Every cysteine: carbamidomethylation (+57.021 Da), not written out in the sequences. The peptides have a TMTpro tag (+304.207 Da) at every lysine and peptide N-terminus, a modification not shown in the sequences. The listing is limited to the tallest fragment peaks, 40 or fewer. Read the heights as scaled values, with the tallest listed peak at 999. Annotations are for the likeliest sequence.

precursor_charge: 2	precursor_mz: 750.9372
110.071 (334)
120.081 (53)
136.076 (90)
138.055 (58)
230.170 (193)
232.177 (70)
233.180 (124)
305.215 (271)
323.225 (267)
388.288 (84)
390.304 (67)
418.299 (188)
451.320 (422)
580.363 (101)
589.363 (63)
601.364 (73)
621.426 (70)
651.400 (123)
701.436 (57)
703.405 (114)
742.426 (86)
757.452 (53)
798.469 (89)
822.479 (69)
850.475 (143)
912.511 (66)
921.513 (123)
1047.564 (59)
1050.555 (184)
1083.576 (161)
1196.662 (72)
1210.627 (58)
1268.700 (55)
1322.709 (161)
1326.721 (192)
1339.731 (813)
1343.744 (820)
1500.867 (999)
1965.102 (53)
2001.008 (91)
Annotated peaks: 451.320 -> y1, 580.363 -> y2, 651.400 -> y3, 798.469 -> y4, 912.511 -> y5, 1083.576 -> y7, 418.299 -> b1, 589.363 -> b3, 703.405 -> b4, 850.475 -> b5, 921.513 -> b6, 1050.555 -> b7, 390.304 -> a1, 822.479 -> a5, 742.426 -> precursor-NH3(2+), 1500.867 -> precursor, 120.081 -> F immonium, 305.215 -> whole tag
Peptide: LGNNFAEK (very high)
Error: +0.3 ppm
Intensity explained: 46%
Cleavages seen: 6 of 7
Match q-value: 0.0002
Source protein: Neuronal vesicle trafficking-associated protein 1 (Nsg1, P02683)
Location: 4-11
Species: Rattus norvegicus
Observed mass: 1499.860 Da
Residues whose order the peaks leave open: G2-N3

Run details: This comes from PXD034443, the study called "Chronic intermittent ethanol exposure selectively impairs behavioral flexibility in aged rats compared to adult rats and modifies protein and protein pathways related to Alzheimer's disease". Biological source: Rattus norvegicus. Sample conditions: material: hippocampus; time: aged (70 weeks old at start); tmt mix: ethanol gavage and water gavage rats; fraction: 8. enzyme=trypsin. Mass spectrometer: Q Exactive HF.